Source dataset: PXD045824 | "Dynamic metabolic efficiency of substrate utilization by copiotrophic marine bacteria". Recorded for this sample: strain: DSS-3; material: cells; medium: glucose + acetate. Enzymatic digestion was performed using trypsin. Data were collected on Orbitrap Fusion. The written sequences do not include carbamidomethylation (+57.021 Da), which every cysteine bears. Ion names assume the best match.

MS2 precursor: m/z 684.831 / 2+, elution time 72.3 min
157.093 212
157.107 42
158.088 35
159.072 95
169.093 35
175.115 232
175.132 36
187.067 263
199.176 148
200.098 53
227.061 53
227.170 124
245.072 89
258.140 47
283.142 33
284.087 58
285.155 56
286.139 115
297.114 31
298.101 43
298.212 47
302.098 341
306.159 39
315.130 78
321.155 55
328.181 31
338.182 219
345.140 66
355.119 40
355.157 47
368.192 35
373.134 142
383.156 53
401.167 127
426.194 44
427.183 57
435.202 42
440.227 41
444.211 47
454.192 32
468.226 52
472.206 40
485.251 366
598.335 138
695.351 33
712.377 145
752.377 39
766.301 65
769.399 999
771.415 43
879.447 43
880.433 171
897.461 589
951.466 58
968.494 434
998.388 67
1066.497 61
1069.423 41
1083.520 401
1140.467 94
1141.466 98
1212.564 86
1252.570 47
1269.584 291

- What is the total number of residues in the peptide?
  It contains 12 residues.

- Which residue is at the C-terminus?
  Arginine, symbol R.

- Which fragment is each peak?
  338.182 [y2+] | 485.251 [y3+] | 598.335 [y4+] | 712.377 [y5+] | 769.399 [y6+] | 897.461 [y7+] | 968.494 [y8+] | 1083.520 [y9+] | 1212.564 [y10+] | 1269.584 [y11+] | 286.139 [b3+] | 401.167 [b4+] | 472.206 [b5+] | 157.107 [y1-H2O+] | 321.155 [y2-NH3+] | 468.226 [y3-NH3+] | 695.351 [y5-NH3+] | 752.377 [y6-NH3+] | 880.433 [y7-NH3+] | 951.466 [y8-NH3+] | 1066.497 [y9-NH3+] | 1252.570 [y11-NH3+] | 383.156 [b4-H2O+] | 454.192 [b5-H2O+] | 444.211 [a5+] | 284.087 [internal-GED-H2O] | 285.155 [internal-GNI] | 302.098 [internal-GED] | 315.130 [internal-DAQ] | 373.134 [internal-GEDA]

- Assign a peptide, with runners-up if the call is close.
  VGEDAQGNIFYR (prob. 99%)
Further peaks fit a co-eluting peptide: LLAATMSEDEMR, charge 2, m/z 683.82; its peaks: 298.212 [b3+] | 306.159 [y2+] | 435.202 [y3+] | 766.301 [y6+] | 998.388 [y8+] | 1069.423 [y9+] | 1140.467 [y10+]